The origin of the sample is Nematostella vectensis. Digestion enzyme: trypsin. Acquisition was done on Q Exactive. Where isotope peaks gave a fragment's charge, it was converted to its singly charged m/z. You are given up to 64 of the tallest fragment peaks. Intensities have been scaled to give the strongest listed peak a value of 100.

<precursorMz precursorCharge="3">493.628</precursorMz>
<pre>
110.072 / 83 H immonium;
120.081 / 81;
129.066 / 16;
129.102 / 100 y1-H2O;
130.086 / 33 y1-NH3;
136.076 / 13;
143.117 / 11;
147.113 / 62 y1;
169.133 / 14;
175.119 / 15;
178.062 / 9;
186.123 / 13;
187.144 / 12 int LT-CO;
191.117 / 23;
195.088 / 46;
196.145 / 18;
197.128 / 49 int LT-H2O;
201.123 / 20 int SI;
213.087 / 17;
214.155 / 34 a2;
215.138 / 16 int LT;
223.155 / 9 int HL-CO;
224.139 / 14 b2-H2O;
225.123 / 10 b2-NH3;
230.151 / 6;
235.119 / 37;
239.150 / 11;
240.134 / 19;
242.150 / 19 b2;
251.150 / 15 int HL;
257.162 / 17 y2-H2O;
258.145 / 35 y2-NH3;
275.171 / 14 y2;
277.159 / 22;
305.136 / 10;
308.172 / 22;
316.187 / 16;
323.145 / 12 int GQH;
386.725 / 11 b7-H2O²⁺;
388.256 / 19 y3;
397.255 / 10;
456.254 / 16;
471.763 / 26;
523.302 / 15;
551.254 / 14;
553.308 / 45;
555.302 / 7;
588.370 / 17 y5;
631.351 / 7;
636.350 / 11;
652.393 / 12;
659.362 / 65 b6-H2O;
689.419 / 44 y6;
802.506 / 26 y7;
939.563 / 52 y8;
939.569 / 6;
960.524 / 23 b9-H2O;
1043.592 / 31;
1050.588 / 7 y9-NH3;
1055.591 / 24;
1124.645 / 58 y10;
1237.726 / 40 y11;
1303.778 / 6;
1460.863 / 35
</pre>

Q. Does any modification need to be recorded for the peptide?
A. No reportable modification.

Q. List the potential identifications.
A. QLLGQHLTSILQK (99%)

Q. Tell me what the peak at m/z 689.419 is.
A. What appears at m/z 689.419 is y6, namely the last 6 residues (TSILQK), charge 1+.